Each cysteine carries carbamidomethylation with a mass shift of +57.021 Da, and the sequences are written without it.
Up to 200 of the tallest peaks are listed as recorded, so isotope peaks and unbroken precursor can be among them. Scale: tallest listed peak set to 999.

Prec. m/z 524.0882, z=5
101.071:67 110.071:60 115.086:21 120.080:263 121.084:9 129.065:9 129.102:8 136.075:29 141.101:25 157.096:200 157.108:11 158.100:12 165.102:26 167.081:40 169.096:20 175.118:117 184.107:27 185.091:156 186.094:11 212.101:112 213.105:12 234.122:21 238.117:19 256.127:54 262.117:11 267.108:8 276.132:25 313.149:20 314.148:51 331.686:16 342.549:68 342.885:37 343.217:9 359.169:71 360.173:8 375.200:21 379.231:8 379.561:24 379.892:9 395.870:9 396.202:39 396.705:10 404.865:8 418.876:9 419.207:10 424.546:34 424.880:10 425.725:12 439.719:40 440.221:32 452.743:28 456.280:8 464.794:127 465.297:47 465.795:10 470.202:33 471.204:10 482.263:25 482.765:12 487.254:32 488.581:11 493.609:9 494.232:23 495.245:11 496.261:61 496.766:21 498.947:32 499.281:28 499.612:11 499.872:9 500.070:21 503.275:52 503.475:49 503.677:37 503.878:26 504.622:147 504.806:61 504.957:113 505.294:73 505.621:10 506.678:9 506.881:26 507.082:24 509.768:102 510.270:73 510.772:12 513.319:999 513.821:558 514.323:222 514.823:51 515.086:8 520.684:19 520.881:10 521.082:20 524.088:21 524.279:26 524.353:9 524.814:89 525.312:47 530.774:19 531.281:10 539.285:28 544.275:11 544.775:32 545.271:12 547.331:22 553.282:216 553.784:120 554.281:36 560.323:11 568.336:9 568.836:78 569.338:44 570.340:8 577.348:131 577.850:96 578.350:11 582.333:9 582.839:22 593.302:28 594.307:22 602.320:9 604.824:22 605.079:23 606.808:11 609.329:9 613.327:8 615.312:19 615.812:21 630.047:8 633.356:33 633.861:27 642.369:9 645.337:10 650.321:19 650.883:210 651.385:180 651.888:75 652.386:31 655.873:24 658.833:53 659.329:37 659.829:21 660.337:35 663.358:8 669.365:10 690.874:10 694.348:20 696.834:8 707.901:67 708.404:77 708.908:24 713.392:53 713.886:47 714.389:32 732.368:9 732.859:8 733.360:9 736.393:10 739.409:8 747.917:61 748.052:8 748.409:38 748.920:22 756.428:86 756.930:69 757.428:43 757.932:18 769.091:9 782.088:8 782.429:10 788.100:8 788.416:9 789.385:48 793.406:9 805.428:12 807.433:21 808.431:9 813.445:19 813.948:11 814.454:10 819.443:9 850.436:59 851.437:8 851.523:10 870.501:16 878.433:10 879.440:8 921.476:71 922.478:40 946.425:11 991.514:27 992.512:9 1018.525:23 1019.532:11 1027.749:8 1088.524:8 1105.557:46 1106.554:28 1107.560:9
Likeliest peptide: SPAGSIVHELNPNFQPPKRPFKR, 0.98
Formula: C119H186N36O31 | Explained intensity: 74% | Protein: Asparagine--tRNA ligase, cytoplasmic (NARS1, O43776) | Protein's organism: Homo sapiens | Measured neutral mass: 2615.405 Da | Order not fixed by the main ion series: S5-H8, P17-R19, P20-K22
Peak identities:
Imm-Q: 101.071
Imm-H: 110.071
Imm-F: 120.080
Imm-F isotope: 121.084
int. AG: 129.065
int. PA-28: 141.101
a2: 157.096
y1-18: 157.108
a2 isotope: 158.100
b2-18: 167.081
int. PA: 169.096
y1: 175.118
int. NP-28: 184.107
b2: 185.091
b2 isotope: 186.094
int. NP: 212.101
int. NP isotope: 213.105
int. NF-28: 234.122
b3-18: 238.117
b3: 256.127
int. NF: 262.117
int. HE: 267.108
int. FQ: 276.132
b4: 313.149
y8^3+: 342.549
y8^3+ isotope: 342.885
y8^3+ 2nd isotope: 343.217
int. PNF: 359.169
int. PNF isotope: 360.173
b8^2+: 375.200
b9^2+: 439.719
b9^2+ isotope: 440.221
y7-17^2+: 456.280
y7^2+: 464.794
y7^2+ isotope: 465.297
y7^2+ 2nd isotope: 465.795
b10-18^2+: 487.254
int. HELN: 494.232
b10^2+: 496.261
b10^2+ isotope: 496.766
y12^3+: 504.622
y8-17^2+: 504.806
y12^3+ isotope: 504.957
y12^3+ 2nd isotope: 505.294
y22^5+: 506.678
y22^5+ isotope: 506.881
y22^5+ 2nd isotope: 507.082
y8^2+: 513.319
y8^2+ isotope: 513.821
y8^2+ 2nd isotope: 514.323
y8^2+ 3rd isotope: 514.823
p-17^5+: 520.684
p-17^5+ isotope: 520.881
p-17^5+ 2nd isotope: 521.082
p^5+: 524.088
b11-18^2+: 544.275
y4: 547.331
b11^2+: 553.282
b11^2+ isotope: 553.784
b11^2+ 2nd isotope: 554.281
y9-17^2+: 568.836
y9-17^2+ isotope: 569.338
y9^2+: 577.348
y9^2+ isotope: 577.850
y9^2+ 2nd isotope: 578.350
y10-17^2+: 642.369
b13-17^2+: 650.321
y10^2+: 650.883
y10^2+ isotope: 651.385
y10^2+ 2nd isotope: 651.888
y10^2+ 3rd isotope: 652.386
b13^2+: 658.833
b13^2+ isotope: 659.329
b13^2+ 2nd isotope: 659.829
y11^2+: 707.901
y11^2+ isotope: 708.404
y11^2+ 2nd isotope: 708.908
b14^2+: 732.368
y12-17^2+: 747.917
y12^2+: 756.428
y12^2+ isotope: 756.930
y12^2+ 2nd isotope: 757.428
y12^2+ 3rd isotope: 757.932
y13^2+: 813.445
y13^2+ isotope: 813.948
y13^2+ 2nd isotope: 814.454
a9: 850.436
a9 isotope: 851.437
b9: 878.433
b9 isotope: 879.440
b10: 991.514
b10 isotope: 992.512
b11-17: 1088.524
b11: 1105.557
b11 isotope: 1106.554
b11 2nd isotope: 1107.560

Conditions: The sample was sourced from Homo sapiens. Conditions of this sample: extract: whole proteome; method: triplex SILAC (light/medium/heavy), basic reversed-phase fractionation, Q Exactive; silac mix: light lenalidomide 1 uM, medium lenalidomide 10 uM, heavy DMSO; fraction: 24. Proteolysis was carried out with trypsin. The experiment used HCD for fragmentation.